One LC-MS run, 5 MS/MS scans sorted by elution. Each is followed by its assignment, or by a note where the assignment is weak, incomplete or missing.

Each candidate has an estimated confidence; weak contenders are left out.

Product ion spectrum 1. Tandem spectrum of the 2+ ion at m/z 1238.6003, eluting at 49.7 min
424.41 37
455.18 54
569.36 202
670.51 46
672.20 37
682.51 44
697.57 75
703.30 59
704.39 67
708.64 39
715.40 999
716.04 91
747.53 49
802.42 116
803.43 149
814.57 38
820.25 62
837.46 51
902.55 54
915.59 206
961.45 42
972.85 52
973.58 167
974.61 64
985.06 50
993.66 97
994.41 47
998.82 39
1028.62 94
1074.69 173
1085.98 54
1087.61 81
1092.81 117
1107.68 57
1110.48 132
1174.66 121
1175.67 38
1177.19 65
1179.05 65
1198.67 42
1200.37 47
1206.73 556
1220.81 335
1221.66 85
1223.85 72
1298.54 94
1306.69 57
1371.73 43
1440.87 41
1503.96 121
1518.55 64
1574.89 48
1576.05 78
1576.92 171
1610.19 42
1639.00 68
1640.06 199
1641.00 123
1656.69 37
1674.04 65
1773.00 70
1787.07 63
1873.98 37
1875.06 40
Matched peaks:
mz,ion
704.39,y6+
803.43,y7+
837.46,b8+
902.55,y8+
973.58,y9+
974.61,y9+ iso1
1206.73,y11-NH3+
1223.85,y11+
1503.96,b14+
1574.89,b15+
1640.06,y15+
1641.00,y15+ iso1
1674.04,b16+
1773.00,b17+
1787.07,y16+
1873.98,b18+
1875.06,b18+ iso1
First choice: GQSSNDTFPTAM[+15.9949]HIAVVTAIN[+0.9840]ER (medium, 80%)

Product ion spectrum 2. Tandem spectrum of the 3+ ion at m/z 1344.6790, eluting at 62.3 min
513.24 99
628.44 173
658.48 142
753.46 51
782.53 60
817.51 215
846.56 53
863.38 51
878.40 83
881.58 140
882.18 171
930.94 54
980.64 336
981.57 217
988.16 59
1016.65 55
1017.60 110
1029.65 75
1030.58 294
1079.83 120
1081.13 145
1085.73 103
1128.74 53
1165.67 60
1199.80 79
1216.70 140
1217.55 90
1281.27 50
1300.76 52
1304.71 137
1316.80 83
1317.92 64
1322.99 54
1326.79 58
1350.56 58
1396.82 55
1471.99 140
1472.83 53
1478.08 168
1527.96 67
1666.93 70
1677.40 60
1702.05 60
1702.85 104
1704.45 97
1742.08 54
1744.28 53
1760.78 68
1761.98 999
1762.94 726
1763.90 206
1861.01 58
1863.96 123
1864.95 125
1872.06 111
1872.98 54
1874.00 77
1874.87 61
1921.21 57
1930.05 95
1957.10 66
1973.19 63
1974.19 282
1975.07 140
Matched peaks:
mz,ion
513.24,b4+
628.44,b5+
658.48,y10++
753.46,b7-NH3+
817.51,y6+
881.58,y14++
980.64,y7+
981.57,y7+ iso1
1079.83,y8+
1165.67,y20++
1216.70,y9+
1217.55,y9+ iso1
1702.85,b15+ or y30++
1761.98,y14+
1762.94,y14+ iso1
1861.01,y15+
1863.96,b33-H2O++
1957.10,b18-NH3+
1974.19,b18+
1975.07,b18+ iso1
First choice: IRQDN[+0.9840]AAFLSQNITEAVTPTVPEGYVHVYHQYTIR (low, 60%) or IRQ[+0.9840]DNAAFLSQNITEAVTPTVPEGYVHVYHQYTIR (very low, 5%)
Too few site-determining ions to place the modification firmly.

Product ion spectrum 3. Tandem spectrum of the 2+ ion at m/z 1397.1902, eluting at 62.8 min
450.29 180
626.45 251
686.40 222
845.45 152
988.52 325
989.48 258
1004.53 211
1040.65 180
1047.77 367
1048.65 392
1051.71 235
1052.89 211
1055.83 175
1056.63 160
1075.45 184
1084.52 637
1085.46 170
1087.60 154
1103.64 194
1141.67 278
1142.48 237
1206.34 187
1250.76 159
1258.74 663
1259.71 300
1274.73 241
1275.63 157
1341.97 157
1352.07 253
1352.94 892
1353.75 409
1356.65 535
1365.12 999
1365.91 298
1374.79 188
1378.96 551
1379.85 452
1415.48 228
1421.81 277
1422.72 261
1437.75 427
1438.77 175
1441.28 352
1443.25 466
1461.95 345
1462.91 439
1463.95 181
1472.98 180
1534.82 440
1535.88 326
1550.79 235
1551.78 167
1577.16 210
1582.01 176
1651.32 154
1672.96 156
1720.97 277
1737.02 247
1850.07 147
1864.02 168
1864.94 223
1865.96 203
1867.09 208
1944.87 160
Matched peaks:
mz,ion
450.29,y4+
686.40,y6+
988.52,y9+
989.48,y9+ iso1
1055.83,y19++
1087.60,y10+
1258.74,y12+
1259.71,y12+ iso1
1421.81,y13+
1422.72,y13+ iso1
1534.82,y14+
1535.88,y14+ iso1
1720.97,y16+
1850.07,y17+
First choice: LGVIGANGM[+15.9949]IEADIYGNVNSTHVMGSR picked at isotope +2 (medium, 75%) or LGVIGAN[+0.9840]GM[+15.9949]IEADIYGNVNSTHVMGSR picked at isotope +1 (very low, 10%)
The extra dalton could be deamidation or an isotope peak.

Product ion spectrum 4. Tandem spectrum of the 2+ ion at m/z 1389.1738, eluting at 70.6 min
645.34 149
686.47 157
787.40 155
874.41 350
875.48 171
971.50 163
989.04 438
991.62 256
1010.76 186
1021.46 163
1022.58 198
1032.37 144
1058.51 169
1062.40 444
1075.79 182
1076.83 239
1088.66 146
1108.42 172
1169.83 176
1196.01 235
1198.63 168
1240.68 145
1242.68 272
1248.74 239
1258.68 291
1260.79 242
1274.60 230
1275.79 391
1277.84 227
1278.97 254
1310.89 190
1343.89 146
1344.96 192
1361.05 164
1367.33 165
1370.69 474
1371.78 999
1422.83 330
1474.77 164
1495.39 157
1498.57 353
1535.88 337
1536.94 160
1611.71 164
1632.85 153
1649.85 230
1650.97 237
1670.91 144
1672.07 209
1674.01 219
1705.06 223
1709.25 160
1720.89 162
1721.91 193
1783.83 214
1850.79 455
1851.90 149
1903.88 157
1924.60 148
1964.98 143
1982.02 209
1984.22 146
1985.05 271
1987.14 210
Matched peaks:
mz,ion
686.47,y6+
787.40,y7+
874.41,y8+
875.48,y8+ iso1
971.50,y9-H2O+
1076.83,y20++
1088.66,y10+
1169.83,y22++
1242.68,b13+
1422.83,y13+
1535.88,y14+
1536.94,y14+ iso1
1632.85,y15-H2O+
1721.91,y16+
1850.79,y17+
1851.90,y17+ iso1
1903.88,b19+
First choice: LGVIGAN[+0.9840]GMIEADIYGNVN[+0.9840]STHVMGSR (medium, 75%)

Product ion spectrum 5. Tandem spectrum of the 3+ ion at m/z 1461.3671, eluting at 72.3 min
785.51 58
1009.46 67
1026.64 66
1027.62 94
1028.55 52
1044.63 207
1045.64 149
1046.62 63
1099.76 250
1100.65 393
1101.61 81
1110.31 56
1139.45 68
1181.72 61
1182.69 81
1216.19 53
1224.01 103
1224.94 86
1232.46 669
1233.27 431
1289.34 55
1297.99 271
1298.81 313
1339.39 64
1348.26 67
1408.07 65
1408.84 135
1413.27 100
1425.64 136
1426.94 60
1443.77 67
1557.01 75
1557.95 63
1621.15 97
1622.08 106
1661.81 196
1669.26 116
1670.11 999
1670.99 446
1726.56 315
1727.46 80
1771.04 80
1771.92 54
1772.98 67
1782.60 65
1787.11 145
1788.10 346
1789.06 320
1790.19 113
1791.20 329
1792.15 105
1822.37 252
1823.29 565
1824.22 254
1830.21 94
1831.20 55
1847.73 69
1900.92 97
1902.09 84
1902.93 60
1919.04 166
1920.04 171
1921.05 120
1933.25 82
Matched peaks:
mz,ion
785.51,b8-NH3+
1026.64,b10-H2O+
1027.62,b10-NH3+ or y9-H2O+
1044.63,b10+
1045.64,y9+
1046.62,y9+ iso1
1182.69,y10+
1408.84,y12+
1413.27,y25++
1557.01,y28++
1621.15,y29++
1669.26,b31++
1670.11,y30++
1726.56,y31++
1788.10,b17+
1789.06,b17+ iso1
1791.20,y32++
1847.73,y33++
1900.92,b18-H2O+
1902.09,b18-H2O+ iso1
1919.04,b18+
1920.04,b18+ iso1
1933.25,y35++ or b36++
First choice: TTDVTGNIELPEGTEMVMPGDNTTM[+15.9949]SVHLIHPVAMEEQ[+0.9840]LK (medium, 75%)

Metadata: The biological material was derived from Cutibacterium granulosum DSM 20700. The sample was digested using trypsin. The measurements used Orbitrap Fusion Lumos as the mass spectrometer and CID for fragmentation. MS2 resolution: low (0.5 m/z tolerance).